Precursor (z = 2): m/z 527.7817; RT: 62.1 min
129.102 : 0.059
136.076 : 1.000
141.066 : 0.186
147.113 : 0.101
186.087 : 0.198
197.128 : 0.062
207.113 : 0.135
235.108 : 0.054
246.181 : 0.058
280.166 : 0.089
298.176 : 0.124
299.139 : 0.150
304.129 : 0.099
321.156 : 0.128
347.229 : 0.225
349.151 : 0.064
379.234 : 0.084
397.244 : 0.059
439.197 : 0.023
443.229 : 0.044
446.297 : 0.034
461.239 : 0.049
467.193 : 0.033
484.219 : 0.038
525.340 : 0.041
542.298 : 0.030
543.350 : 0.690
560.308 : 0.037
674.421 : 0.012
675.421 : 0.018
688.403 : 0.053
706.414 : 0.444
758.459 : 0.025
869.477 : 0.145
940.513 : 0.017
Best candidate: GGAYYPVTVK (confidence 99%)
Modified residues: none
Share of listed intensity explained: 83%
Species: Homo sapiens
Order not shown by the fragments: none
Annotation: imm(Y) = 136.08; y5 = 543.35; y6 = 706.41; y3 = 347.23; b3 = 186.09; y7 = 869.48; internal AY-CO = 207.11; a4 = 321.16; internal PVT = 298.18; y1 = 147.11; internal PVT-H2O = 280.17; b4 = 349.15; internal PV = 197.13; internal PVTV = 397.24; y1-H2O = 129.10; y2 = 246.18; internal AY = 235.11; y6-H2O = 688.40; internal YPVT = 461.24; y5-H2O = 525.34; y4 = 446.30; y8 = 940.51

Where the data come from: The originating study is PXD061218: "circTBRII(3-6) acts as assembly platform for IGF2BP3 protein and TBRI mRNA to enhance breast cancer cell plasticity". The material is from Homo sapiens. Conditions of this sample: strain: MDA-MB-231; material: cell lysate; extract: RNA pull-down with biotinylated antisense probe, on-bead tryptic digest. The peptides result from digestion with trypsin. Run on Orbitrap Exploris 480, fragmented with HCD.